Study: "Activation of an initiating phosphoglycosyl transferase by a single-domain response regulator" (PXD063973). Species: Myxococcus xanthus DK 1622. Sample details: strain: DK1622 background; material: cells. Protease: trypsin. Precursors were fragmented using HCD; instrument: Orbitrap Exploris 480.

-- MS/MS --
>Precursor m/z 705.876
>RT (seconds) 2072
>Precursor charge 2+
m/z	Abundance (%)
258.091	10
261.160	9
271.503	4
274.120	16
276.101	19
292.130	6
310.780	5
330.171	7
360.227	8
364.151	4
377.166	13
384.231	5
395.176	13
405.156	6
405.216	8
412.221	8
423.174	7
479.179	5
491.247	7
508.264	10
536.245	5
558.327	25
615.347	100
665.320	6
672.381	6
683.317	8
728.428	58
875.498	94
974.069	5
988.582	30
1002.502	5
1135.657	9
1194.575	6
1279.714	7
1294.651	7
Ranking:
* MGSFLFLGPTGVGK (99%)
Mods: none | Molecular formula: C66H103N15O17S | Share of listed intensity explained: 84% | Bonds covered: 8 of 13 | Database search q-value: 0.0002 | Neutral mass: 1409.737 Da | Cleavage: one end was not made by the enzyme | Order taken from the database: G2-S3, P9-T10, G11-K14
Annotation:
m/z 615.35: y7
m/z 875.50: y9
m/z 728.43: y8
m/z 988.58: y10
m/z 558.33: y6
m/z 276.10: b3
m/z 274.12: GSF-18 internal
m/z 395.18: a4
m/z 258.09: b3-18
m/z 1135.66: y11
m/z 261.16: FL internal
m/z 405.22: GSFL internal
m/z 412.22: PTGVG internal
m/z 360.23: y4
m/z 683.32: b6
m/z 423.17: b4
m/z 1279.71: y13
m/z 405.16: b4-18
m/z 665.32: b6-18
m/z 292.13: GSF internal
m/z 536.25: b5